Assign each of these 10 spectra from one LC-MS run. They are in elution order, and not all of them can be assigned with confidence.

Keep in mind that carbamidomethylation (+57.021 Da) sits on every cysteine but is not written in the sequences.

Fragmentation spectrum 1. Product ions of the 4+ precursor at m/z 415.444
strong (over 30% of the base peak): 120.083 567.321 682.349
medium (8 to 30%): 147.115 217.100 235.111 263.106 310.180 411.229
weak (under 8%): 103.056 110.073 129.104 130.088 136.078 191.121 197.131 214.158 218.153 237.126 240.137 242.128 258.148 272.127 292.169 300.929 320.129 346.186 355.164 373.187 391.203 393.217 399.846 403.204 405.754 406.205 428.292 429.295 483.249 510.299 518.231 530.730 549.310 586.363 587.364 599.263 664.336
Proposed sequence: LNFSHGDFEEHGNR (90%)
Taxon: Carnobacterium divergens
Precursor neutral mass: 1657.747 Da
Peak assignments:
120.083 Imm-F
110.073 Imm-H
346.186 y3
483.249 y4
242.128 y4++
399.846 y10+++
599.263 y10++
530.730 y9++
Likely interfering peptide: FDGVTYK, 2+, precursor 415.21. Ions: y1 147.115, b2 263.106, y2 310.180, b3 320.129, y3 411.229, y4 510.299, y5 567.321, y6 682.349

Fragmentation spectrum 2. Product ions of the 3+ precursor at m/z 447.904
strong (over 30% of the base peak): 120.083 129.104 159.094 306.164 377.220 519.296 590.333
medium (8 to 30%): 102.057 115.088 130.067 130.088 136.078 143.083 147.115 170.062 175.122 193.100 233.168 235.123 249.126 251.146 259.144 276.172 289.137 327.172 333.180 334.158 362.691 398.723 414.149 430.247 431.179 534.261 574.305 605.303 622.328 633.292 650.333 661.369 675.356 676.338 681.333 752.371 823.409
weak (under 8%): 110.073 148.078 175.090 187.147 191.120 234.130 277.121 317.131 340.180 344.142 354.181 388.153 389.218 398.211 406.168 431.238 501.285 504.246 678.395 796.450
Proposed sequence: FKEEFAAAATTR (99%)
Precursor neutral mass: 1340.690 Da
Peak assignments:
120.083 Imm-F
519.296 y5
377.220 y3
590.333 y6
175.122 y1
143.083 internal-AA
115.088 internal-AA-CO
276.172 b2
752.371 b6
430.247 y4-H2O
823.409 b7
251.146 y5-H2O++
259.144 b2-NH3
681.333 b5
534.261 b4
249.126 internal-EF-CO
102.057 Imm-E
661.369 y7
501.285 y5-H2O
406.168 internal-EEF
277.121 internal-EF
388.153 internal-EEF-H2O

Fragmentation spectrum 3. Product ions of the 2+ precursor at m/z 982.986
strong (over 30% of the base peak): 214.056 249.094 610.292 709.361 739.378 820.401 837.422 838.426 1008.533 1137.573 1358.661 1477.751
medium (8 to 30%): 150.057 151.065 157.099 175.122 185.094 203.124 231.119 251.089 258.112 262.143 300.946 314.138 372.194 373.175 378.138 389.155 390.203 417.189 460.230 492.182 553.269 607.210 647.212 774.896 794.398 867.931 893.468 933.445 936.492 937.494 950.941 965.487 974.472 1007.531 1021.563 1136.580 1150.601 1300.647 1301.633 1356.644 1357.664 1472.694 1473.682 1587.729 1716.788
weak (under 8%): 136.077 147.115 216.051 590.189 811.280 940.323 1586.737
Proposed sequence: VMGEAPTEEKVNQYVDR (90%)
Taxon: Carnobacterium divergens
Precursor neutral mass: 1963.957 Da
Peak assignments:
739.378 y12++
1477.751 y12
774.896 y13++
867.931 y15++
175.122 y1
974.472 p-NH3++
203.124 a2
794.398 y6
933.445 y16++
893.468 y7
372.194 y3-NH3
231.119 b2
1150.601 y9
417.189 b4
1021.563 y8
136.077 Imm-Y
Likely interfering peptide: TM(ox)ENDGYEAVQVGYQDK, 2+, precursor 981.94. Ions: y1 147.115, b2 249.094, y2 262.143, b3 378.138, y3 390.203, b4 492.182, y4 553.269, b5 607.210, y5 610.292, y6 709.361, y7 837.422, y8 936.492, y9 1007.531, y10 1136.580

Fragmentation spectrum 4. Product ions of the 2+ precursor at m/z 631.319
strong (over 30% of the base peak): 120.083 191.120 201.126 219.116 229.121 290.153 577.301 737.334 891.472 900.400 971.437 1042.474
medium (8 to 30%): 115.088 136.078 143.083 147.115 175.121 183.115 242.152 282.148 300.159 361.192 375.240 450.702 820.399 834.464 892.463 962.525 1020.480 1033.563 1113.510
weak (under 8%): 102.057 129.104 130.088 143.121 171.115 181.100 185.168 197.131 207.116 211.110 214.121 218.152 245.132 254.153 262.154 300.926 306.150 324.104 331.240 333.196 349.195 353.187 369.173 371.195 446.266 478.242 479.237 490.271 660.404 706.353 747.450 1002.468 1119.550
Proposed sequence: AAVEANDIEAMK (45%) or AAVEANDLEAMK (45%)
Precursor neutral mass: 1260.623 Da
Peak assignments, assuming the first:
143.083 b2
1020.480 y9
115.088 a2
147.115 y1
242.152 b3
820.399 y7
349.195 y3
478.242 y4
129.104 y1-H2O
353.187 b4-H2O
371.195 b4
706.353 y6
1002.468 y9-H2O
1119.550 y10
102.057 Imm-E
130.088 y1-NH3
Likely interfering peptide: FAAAYCSDLSR, 2+, precursor 630.80. Ions: y1 175.121, b2 219.116, y2 262.154, b3 290.153, b4 361.192, y3 375.240, y4 490.271, y5 577.301, y6 737.334, y7 900.400, y8 971.437, y9 1042.474, y10 1113.510

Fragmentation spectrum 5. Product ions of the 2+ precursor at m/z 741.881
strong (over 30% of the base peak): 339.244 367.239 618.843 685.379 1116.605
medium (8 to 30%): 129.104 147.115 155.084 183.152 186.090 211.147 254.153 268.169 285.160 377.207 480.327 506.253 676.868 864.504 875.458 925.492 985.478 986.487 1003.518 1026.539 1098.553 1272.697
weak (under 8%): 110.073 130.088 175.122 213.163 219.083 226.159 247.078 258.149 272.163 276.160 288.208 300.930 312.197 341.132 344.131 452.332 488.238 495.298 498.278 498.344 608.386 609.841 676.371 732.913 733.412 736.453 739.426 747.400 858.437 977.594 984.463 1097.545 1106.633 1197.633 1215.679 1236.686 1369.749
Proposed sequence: MDPITGEYGPFKK (90%)
Precursor neutral mass: 1481.747 Da
Peak assignments:
618.843 y11++
1026.539 y9
147.115 y1
129.104 y1-H2O
925.492 y8
130.088 y1-NH3
344.131 b3
1236.686 y11
247.078 b2
739.426 y6
219.083 a2
609.841 y11-H2O++

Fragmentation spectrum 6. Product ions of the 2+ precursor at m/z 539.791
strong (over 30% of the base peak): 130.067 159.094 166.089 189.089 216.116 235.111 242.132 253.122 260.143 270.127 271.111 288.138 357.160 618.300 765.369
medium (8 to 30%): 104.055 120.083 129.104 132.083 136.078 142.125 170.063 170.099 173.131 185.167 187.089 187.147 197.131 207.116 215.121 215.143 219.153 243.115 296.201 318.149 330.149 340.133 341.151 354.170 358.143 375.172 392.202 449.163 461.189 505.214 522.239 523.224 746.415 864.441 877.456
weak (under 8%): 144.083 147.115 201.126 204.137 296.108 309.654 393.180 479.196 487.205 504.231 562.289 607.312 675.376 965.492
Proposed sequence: LTVFPENMK (99%)
Precursor neutral mass: 1077.567 Da
Peak assignments:
618.300 y5
765.369 y6
120.083 Imm-F
187.147 a2
197.131 b2-H2O
296.201 b3-H2O
864.441 y7
215.143 b2
129.104 y1-H2O
375.172 y3-NH3
392.202 y3
104.055 Imm-M
965.492 y8
309.654 y5++
147.115 y1
Likely interfering peptide: QWVAGTVMALDKDGK, 3+, precursor 540.29. Ions: y2 204.137, y5 562.289, y6 675.376, y7 746.415, y8 877.456

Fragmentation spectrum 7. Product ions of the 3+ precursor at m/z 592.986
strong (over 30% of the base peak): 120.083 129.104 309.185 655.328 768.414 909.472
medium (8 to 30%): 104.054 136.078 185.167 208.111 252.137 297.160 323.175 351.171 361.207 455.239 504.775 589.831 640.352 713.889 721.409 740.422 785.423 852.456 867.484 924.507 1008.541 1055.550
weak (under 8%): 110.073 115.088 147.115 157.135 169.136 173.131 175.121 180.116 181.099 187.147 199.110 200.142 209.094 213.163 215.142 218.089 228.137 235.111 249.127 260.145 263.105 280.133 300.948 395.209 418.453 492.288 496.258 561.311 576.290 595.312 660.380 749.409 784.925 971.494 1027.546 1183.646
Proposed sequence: (pyro)-QPAAFTGIVGMKPTYGR (99%)
Taxon: Carnobacterium divergens
Precursor neutral mass: 1775.936 Da
Peak assignments:
909.472 y8
120.083 Imm-F
640.352 y12++
252.137 a3
721.409 y6
713.889 y13++
504.775 y9++
1008.541 y9
323.175 a4
351.171 b4
589.831 y11++
136.078 Imm-Y
104.054 Imm-M
297.160 y5++
361.207 y6++
455.239 y8++
852.456 y7
185.167 internal-IV-CO
785.423 y15++ M+1
209.094 b2
181.099 a2
784.925 y15++
175.121 y1
576.290 y5-NH3
260.145 internal-MK
263.105 b3-NH3
496.258 y4
249.127 internal-FT
280.133 b3
213.163 internal-IV
395.209 y3
749.409 y14++
199.110 internal-PT

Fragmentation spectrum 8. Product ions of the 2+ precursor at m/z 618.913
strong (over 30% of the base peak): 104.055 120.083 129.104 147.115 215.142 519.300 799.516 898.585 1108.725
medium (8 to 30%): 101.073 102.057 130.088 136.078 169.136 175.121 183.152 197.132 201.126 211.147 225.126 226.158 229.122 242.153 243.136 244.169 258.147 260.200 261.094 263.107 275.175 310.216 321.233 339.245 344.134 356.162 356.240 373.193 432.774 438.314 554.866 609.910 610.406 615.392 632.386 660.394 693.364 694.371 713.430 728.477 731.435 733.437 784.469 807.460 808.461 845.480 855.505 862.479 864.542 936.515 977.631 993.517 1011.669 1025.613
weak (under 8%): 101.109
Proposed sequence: KPLVALNQILK (99%)
Precursor neutral mass: 1235.811 Da
Peak assignments:
129.104 y1-H2O
1108.725 y10
147.115 y1
799.516 y7
898.585 y8
610.406 p-NH3++
1011.669 y9
260.200 y2
226.158 b2
609.910 p-H2O++
864.542 b8
554.866 y10++
130.088 y1-NH3
321.233 b3-H2O
438.314 b4
977.631 b9
310.216 internal-PLV
728.477 y6
339.245 b3
432.774 b8++
101.073 Imm-Q
615.392 y5
101.109 a1
Likely interfering peptide: ELMETIPFQK, 2+, precursor 618.33. Ions: b2 243.136, y2 275.175, y4 519.300, y5 632.386, y6 733.437, y7 862.479, y8 993.517

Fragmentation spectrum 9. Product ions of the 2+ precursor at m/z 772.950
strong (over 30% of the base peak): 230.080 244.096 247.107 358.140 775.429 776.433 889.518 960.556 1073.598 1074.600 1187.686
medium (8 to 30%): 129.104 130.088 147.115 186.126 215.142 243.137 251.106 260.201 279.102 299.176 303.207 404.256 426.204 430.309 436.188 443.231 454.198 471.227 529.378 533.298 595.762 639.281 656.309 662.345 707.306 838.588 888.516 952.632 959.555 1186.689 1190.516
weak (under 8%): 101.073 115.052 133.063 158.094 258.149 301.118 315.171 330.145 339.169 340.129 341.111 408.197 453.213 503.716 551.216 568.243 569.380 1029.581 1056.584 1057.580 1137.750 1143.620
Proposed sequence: DYEGKNPLVVGILK (90%)
Taxon: Carnobacterium divergens
Precursor neutral mass: 1543.885 Da
Peak assignments:
129.104 y1-H2O
251.106 a2
838.588 y8
147.115 y1
952.632 y9
279.102 b2
260.201 y2
430.309 y4
529.378 y5
707.306 b6
130.088 y1-NH3
1137.750 y11
569.380 y11++
Likely interfering peptide: GGDQINAIIEETGVK, 2+, precursor 772.41. Ions: b2 115.052, b3 230.080, y3 303.207, b4 358.140, y4 404.256, b5 471.227, y5 533.298, b7 656.309, y6 662.345, y7 775.429, y8 888.516, y9 959.555, y10 1073.598, y11 1186.689

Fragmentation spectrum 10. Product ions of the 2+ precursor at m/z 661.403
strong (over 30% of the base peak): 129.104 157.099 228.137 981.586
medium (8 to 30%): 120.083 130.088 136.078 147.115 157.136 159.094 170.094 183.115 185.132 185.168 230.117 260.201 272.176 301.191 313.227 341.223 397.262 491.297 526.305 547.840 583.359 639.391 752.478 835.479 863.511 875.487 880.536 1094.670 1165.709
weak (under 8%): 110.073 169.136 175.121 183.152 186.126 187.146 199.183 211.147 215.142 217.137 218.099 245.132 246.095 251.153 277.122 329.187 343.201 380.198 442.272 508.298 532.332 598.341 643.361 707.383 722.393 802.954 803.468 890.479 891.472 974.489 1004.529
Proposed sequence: GVAITQLLEHLK (99%)
Taxon: Carnobacterium divergens
Precursor neutral mass: 1320.791 Da
Peak assignments:
228.137 b3
981.586 y8
129.104 a2
157.099 b2
752.478 y6
157.136 internal-AI-CO
639.391 y5
397.262 y3
526.305 y4
583.359 y10++
880.536 y7
313.227 a4
147.115 y1
491.297 y8++
1094.670 y9
1165.709 y10
185.132 internal-AI
341.223 b4
863.511 y7-NH3
260.201 y2
547.840 y9++
230.117 internal-TQ
130.088 y1-NH3
187.146 internal-IT-CO
215.142 internal-IT
110.073 Imm-H
442.272 b5
380.198 internal-LEH
251.153 internal-HL
343.201 internal-ITQ
508.298 y4-H2O

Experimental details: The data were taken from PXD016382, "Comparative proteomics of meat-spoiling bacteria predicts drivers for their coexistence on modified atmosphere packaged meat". Proteins were digested with trypsin. Instrument = Q Exactive HF-X; fragmentation = HCD.